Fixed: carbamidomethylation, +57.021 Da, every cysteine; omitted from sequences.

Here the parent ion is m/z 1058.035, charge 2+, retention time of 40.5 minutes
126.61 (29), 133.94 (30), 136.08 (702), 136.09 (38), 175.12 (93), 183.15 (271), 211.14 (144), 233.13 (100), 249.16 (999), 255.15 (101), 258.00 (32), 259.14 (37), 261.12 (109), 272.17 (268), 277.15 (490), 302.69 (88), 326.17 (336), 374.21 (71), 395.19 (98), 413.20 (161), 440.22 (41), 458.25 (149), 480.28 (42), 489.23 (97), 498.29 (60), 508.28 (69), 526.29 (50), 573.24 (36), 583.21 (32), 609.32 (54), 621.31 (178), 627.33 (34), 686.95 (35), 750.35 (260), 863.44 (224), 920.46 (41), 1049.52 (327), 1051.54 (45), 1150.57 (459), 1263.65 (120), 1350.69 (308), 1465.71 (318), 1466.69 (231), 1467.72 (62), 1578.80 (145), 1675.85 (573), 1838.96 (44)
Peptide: YIYPLDSLTWIEYWPR [confident]
PTMs: none
Molecular formula: C105H143N21O26
Share of listed intensity explained: 86%
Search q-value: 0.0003
Organism: Homo sapiens
Peak labels: Y immonium 136.08 | y1 175.12 | internal PL-CO 183.15 | internal PL 211.14 | internal YP-CO 233.13 | a2 249.16 | y2-NH3 255.15 | b2-H2O 259.14 | internal YP 261.12 | y2 272.17 | b2 277.15 | internal PLD 326.17 | internal IYP 374.21 | internal PLDS 413.20 | b3 440.22 | y3 458.25 | internal YPLD 489.23 | y4 621.31 | y5 750.35 | y6 863.44 | y7 1049.52 | y8 1150.57 | y9 1263.65 | y10 1350.69 | y11 1465.71 | y12 1578.80 | y13 1675.85

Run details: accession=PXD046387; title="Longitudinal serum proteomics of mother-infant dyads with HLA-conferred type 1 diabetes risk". Organism of origin: Homo sapiens. Experimental condition: material: serum; clinical group: HLA-conferred type 1 diabetes risk; time: time of delivery. Enzyme: trypsin. The instrument in this experiment was Q Exactive HF; ions were fragmented by HCD.